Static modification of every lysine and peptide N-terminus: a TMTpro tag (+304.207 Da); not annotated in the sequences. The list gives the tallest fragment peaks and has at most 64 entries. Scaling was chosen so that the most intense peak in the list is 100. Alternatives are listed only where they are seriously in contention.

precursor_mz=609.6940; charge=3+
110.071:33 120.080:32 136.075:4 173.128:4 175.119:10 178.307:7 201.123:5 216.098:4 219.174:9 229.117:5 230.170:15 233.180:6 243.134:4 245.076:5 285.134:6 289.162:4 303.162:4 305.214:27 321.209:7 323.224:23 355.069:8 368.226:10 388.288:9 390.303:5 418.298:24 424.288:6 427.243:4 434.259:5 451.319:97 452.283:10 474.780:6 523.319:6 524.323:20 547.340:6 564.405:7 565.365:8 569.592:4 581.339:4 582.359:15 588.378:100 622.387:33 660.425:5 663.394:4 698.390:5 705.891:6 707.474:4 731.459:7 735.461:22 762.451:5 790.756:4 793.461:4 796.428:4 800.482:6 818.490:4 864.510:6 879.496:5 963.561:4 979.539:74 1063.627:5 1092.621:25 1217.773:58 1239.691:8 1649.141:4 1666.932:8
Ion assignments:
451.319	y1
588.378	y2
368.226	y3^2+
963.561	y5
418.298	b1
565.365	b2
622.387	b3
864.510	b5
979.539	b6
1092.621	b7
1239.691	b8
390.303	a1
201.123	int DL-CO
229.117	int DL
243.134	int LE
245.076	int ED
285.134	int FH
110.071	Imm-H
120.080	Imm-F
305.214	intact tag
Top candidate: LFGLEDLFHK (very high, 99%)
PTMs: only the fixed ones | Error: +0.8 ppm | Share of listed intensity explained: 58% | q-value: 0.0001 | From protein: Acid phosphatase type 7 (Acp7, Q8BX37) | Residues: 314-323 | Neutral mass: 1826.060 Da | Order not fixed by the main ion series: L4-E5

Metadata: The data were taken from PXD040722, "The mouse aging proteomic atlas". The sample derives from Mus musculus. Conditions of this sample: strain: C57BL/6J; genotype: wild type; mixed in run: ages 6, 15, 24 and 30 months. The protein sample was treated with trypsin for digestion. Spectrometer: Orbitrap Fusion Lumos.